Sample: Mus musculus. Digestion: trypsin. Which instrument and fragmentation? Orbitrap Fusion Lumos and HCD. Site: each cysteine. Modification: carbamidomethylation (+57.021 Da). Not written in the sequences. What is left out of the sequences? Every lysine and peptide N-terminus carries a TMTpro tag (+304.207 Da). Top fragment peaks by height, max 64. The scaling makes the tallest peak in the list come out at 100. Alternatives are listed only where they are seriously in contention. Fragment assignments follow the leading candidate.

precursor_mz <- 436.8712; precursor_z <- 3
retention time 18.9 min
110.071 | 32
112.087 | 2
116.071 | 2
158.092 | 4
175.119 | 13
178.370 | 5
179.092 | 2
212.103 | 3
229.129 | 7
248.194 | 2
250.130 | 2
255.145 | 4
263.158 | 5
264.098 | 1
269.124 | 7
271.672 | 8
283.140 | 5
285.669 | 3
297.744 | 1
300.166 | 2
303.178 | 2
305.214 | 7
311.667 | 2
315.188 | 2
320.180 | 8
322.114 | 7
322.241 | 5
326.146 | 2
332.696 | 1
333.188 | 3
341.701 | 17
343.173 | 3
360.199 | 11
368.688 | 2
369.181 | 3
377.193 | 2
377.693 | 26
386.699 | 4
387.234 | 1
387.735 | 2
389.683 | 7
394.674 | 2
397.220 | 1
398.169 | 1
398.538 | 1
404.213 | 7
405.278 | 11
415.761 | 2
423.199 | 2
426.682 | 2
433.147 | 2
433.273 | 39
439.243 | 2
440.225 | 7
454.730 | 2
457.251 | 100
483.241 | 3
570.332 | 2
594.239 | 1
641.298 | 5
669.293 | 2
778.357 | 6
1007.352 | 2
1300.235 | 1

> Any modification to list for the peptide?
Yes, report phosphorylation on S3.

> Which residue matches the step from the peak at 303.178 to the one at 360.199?
Gap: 57.021 | Match: glycine (G) | Residue mass: 57.021

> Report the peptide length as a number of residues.
A total of 9 residues.

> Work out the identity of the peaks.
175.119 -> y1 +R, 303.178 -> y3 +GA, 360.199 -> y4 +G, 457.251 -> y5 +P, 229.129 -> y5++, 433.273 -> b1 +Q, 570.332 -> b2 +H, 285.669 -> b2++, 426.682 -> b4++ +S[Phospho]D, 158.092 -> y1-NH3, 343.173 -> y4-NH3, 440.225 -> y5-NH3, 641.298 -> y7-H3PO4, 778.357 -> y8-H3PO4, 389.683 -> y8-H3PO4++, 320.180 -> b3-H3PO4++, 377.693 -> b4-H3PO4++, 454.730 -> b6-H3PO4++, 483.241 -> b7-H3PO4++, 405.278 -> a1, 404.213 -> precursor-H3PO4+++, 212.103 -> int. PGG, 283.140 -> int. PGGA, 110.071 -> imm. H, 112.087 -> imm. R-NH3, 305.214 -> whole tag

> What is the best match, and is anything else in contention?
QHS[Phospho]DPGGAR - 99%

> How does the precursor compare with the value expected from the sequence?
Expected m/z 436.8721; deviation -2.0 ppm.